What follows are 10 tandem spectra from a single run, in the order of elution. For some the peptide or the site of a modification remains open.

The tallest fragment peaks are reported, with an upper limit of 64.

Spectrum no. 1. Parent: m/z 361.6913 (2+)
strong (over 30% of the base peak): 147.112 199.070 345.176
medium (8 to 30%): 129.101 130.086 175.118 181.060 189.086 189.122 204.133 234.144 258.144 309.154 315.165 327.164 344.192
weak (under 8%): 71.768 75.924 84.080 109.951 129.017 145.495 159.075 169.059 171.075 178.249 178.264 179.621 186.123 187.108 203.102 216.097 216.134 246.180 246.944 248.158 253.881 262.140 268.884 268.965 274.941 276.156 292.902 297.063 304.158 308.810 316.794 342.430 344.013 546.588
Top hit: unassigned
Observed mass: 721.368 Da

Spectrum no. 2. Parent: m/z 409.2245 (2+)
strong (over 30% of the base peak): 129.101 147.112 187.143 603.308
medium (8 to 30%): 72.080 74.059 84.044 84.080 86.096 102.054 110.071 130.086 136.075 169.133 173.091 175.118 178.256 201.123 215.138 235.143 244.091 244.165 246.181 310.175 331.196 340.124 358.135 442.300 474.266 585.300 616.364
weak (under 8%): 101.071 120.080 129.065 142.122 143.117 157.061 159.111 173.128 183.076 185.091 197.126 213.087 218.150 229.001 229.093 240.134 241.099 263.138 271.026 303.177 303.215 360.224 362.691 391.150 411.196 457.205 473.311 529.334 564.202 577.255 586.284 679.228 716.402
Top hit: TLENNVK
Estimated probability: 0.95
Alternative assignments: none close
PTMs: none
Matched intensity: 58%
Backbone bonds with an ion: 5 of 6
Observed mass: 816.434 Da
What each peak is: immonium V (72.080) | a1 (74.059) | immonium E-H2O (84.044) | immonium K-NH3 (84.080) | immonium L/I (86.096) | immonium E (102.054) | y1-H2O (129.101) | y1-NH3 (130.086) | y1 (147.112) | a2 (187.143) | b2-H2O (197.126) | b2 (215.138) | internal NN (229.093) | internal EN (244.091) | y2 (246.181) | internal ENN-H2O (340.124) | internal ENN (358.135) | y3 (360.224) | internal ENNV (457.205) | y4 (474.266) | y5-H2O (585.300) | y5-NH3 (586.284) | y5 (603.308)

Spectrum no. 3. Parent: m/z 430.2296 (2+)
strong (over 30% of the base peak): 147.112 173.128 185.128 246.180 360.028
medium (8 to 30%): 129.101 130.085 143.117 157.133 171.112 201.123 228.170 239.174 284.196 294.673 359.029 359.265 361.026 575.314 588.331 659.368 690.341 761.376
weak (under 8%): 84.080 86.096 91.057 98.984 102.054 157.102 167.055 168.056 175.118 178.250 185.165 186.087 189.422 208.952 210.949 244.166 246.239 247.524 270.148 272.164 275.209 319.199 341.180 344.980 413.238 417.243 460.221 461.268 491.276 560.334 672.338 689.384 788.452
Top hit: none found
Observed mass: 858.445 Da

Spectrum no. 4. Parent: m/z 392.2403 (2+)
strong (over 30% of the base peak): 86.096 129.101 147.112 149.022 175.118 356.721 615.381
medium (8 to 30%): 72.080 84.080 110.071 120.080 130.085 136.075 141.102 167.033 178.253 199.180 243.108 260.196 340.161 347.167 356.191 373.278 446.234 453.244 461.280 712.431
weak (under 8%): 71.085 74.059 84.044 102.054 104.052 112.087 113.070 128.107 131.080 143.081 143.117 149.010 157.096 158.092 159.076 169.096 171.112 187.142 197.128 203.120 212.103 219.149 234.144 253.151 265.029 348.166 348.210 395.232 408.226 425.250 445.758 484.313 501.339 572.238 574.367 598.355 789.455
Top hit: APNQILK
Estimated probability: 0.98
Alternative assignments: none close
PTMs: none
Matched intensity: 50%
Backbone bonds with an ion: 6 of 6
Observed mass: 782.466 Da
What each peak is: immonium Q-NH3 (84.044) | immonium K-NH3 (84.080) | immonium L/I (86.096) | y1-H2O (129.101) | y1-NH3 (130.085) | a2 (141.102) | y1 (147.112) | b2 (169.096) | y2 (260.196) | internal PNQ (340.161) | y6-NH3++ (348.210) | internal NQI (356.191) | y6++ (356.721) | y3 (373.278) | internal PNQI (453.244) | y4-NH3 (484.313) | y4 (501.339) | y5-NH3 (598.355) | y5 (615.381) | y6 (712.431)

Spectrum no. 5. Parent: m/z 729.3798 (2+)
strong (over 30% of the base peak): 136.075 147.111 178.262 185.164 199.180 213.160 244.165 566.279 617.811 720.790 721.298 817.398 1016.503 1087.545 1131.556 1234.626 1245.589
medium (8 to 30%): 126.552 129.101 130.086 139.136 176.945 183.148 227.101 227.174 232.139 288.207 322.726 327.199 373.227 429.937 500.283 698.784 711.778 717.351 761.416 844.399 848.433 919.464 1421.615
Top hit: IVNPDASLGSDELK
Estimated probability: 0.85
Alternative assignments: none close
PTMs: none
Matched intensity: 40%
Backbone bonds with an ion: 6 of 13
Observed mass: 1456.745 Da
What each peak is: y1-H2O (129.101) | y1-NH3 (130.086) | y1 (147.111) | a2 (185.164) | b2 (213.160) | b3 (327.199) | y11++ (566.279) | y7 (761.416) | y8 (848.433) | y9 (919.464) | y10-H2O (1016.503) | y11 (1131.556) | y12 (1245.589)

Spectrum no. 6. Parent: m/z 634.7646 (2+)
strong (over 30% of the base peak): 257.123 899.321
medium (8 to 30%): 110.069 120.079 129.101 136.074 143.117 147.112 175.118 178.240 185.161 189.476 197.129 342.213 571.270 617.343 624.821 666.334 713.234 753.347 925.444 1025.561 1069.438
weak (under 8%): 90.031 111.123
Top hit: not identified
Observed mass: 1267.515 Da

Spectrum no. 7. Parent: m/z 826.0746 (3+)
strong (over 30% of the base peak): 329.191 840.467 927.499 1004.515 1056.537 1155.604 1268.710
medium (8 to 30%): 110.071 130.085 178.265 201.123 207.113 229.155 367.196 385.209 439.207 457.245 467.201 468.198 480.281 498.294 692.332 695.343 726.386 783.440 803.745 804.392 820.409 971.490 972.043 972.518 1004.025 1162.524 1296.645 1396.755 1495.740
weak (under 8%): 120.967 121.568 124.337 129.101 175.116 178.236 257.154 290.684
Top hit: unidentified
Observed mass: 2475.202 Da

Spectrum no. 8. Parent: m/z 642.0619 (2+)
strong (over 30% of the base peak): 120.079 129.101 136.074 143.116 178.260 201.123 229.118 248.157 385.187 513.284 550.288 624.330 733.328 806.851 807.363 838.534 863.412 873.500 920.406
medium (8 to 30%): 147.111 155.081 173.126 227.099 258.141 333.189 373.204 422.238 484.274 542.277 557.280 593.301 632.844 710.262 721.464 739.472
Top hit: no reliable match
Observed mass: 1282.109 Da

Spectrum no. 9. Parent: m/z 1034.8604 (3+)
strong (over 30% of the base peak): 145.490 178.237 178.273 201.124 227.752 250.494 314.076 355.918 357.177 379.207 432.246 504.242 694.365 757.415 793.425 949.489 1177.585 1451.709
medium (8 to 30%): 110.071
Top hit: none found
Observed mass: 3101.559 Da

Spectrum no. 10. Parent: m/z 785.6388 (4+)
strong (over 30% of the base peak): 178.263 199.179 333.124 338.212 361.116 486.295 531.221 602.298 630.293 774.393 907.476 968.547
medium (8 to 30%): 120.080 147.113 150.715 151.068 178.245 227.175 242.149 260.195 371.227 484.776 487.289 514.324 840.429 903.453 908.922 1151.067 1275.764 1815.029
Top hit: no confident match
Observed mass: 3138.526 Da

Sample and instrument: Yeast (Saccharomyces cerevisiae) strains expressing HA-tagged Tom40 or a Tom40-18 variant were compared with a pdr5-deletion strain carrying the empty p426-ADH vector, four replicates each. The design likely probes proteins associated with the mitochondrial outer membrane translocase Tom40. Experimental condition: organism: Saccharomyces cerevisiae. Digestion enzyme: trypsin. Ion dissociation was performed by HCD.